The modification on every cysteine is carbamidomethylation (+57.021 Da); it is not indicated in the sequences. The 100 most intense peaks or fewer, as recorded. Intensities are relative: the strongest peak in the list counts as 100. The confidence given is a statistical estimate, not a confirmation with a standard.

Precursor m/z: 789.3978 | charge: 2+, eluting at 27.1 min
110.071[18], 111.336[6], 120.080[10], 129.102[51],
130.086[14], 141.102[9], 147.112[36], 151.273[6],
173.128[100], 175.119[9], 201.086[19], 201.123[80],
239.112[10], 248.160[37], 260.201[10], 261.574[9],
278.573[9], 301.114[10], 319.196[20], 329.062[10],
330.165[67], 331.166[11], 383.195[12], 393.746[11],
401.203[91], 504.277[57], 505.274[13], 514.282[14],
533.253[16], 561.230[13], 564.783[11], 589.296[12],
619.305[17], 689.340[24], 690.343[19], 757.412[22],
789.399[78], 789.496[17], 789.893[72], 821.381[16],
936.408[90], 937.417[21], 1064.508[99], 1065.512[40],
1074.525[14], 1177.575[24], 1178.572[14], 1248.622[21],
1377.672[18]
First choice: SIEALKDMADGQATK (99%)
Modified residues: none
Mass error: +2.8 ppm
Backbone bonds with an ion: 11 of 14
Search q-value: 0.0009
Protein: SPFH/Band 7/PHB domain protein (HMP0721_1472, E6MHI7)
Location: 255-269
Neutral mass: 1576.781 Da
Stretches of unproven order: S1-I2, M8-A9, G11-Q12
Matched peaks:
y1-H2O 129.102
y1-NH3 130.086
y1 147.112
a2 173.128
EA internal 201.086
b2 201.123
y2 248.160
DGQ internal 301.114
y3 319.196
b3 330.165
b3+i 331.166
b4-H2O 383.195
b4 401.203
y5 504.277
b5 514.282
y11²⁺ 589.296
y6 619.305
y13²⁺ 689.340
b7 757.412
prec²⁺ 789.399
y8 821.381
y9 936.408
y9+i 937.417
y10 1064.508
y10+i 1065.512
b10 1074.525
y11 1177.575
y11+i 1178.572
y12 1248.622
y13 1377.672

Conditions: Species in the dataset: Anaerostipes caccae and Pseudoramibacter alactolyticus. Digest: trypsin. Acquisition details: instrument Q Exactive, fragmentation HCD.